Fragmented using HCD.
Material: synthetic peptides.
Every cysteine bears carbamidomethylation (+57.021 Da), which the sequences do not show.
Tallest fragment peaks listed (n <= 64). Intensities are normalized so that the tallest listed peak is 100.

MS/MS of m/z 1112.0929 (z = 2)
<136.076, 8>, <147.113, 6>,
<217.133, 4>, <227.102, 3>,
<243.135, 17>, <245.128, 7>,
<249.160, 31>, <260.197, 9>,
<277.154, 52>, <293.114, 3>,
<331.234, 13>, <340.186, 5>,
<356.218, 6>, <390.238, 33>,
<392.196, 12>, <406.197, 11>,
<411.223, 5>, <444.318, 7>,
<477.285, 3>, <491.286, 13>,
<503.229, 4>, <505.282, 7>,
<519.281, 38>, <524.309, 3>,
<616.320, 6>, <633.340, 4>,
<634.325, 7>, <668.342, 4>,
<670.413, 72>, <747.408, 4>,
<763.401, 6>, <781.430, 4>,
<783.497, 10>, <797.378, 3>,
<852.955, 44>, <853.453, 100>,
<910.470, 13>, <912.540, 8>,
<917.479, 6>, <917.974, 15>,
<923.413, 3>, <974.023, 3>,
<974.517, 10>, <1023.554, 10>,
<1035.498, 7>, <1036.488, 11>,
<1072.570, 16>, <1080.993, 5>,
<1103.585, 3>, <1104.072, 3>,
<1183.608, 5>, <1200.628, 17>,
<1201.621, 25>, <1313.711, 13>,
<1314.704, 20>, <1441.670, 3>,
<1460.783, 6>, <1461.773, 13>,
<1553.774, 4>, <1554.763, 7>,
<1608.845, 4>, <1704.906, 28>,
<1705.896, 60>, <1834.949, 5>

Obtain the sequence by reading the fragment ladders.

Taking the precursor at m/z 1112.0929 with its charge of 2+, we get a neutral mass of 2222.171 Da.

y series (read from the C-terminus; start 19.018, water plus a proton):
y1 147.113: +128.095 = K
y2 260.197: +113.084 = L/I
y3 331.234: +71.037 = A
y4 444.318: +113.084 = L/I
y6 670.413: +226.095 = tentatively E + P, order unknown
y7 783.497: +113.084 = L/I
y8 912.540: +129.043 = E
y9 1072.570: +160.030 = C(+57.02)
y10 1200.628: +128.058 = Q
y11 1313.711: +113.083 = L/I
y12 1460.783: +147.072 = F
y14 1704.906: +244.123 = tentatively F + P, or L/I + M, order unknown
Between the last y ion and the whole peptide (MH+): 518.27 = residues not identified by this step

b-ion ladder, read starting at the N-terminus, from a single proton (1.007):
b2 277.154: +276.147 = tentatively L/I + Y, order unknown
b3 390.238: +113.084 = L/I
b4 519.281: +129.043 = E
b6 763.401: +244.120 = tentatively F + P, or L/I + M, order unknown
b7 910.470: +147.069 = F
b8 1023.554: +113.084 = L/I
b? 1553.774: +530.220 = residues not identified by this step

Reading, N- to C-terminus: (276.147 Da)LE(244.120 Da)FLQCEL(226.095 Da)LALK (unresolved stretches are given as masses). Mass does not tell L from I, so L stands for either.

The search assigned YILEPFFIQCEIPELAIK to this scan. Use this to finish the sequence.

Gap 276.147 -> YI (276.147)
Gap 244.120 -> PF (244.121)
Gap 226.095 -> PE (226.095)
Peptide mass: 2222.170 Da (calculated).

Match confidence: very high
Ion assignments:
136.076: immonium Y
147.113: y1
217.133: int(PF-CO)
227.102: int(EP)
243.135: int(LE)
245.128: int(PF)
249.160: a2
260.197: y2
277.154: b2
331.234: y3
340.186: int(LEP)
356.218: int(ILE)
390.238: b3
392.196: int(PFF)
411.223: int(PELA)
444.318: y4
491.286: a4
505.282: int(PFFI)
519.281: b4
524.309: int(PELAI)
633.340: int(PFFIQ)
670.413: y6
763.401: b6
783.497: y7
852.955: y14++
910.470: b7
912.540: y8
917.479: y15++
974.023: y16++
1023.554: b8
1072.570: y9
1103.585: p-NH3++
1183.608: y10-NH3
1200.628: y10
1313.711: y11
1314.704: y11 13C
1460.783: y12
1553.774: b12
1704.906: y14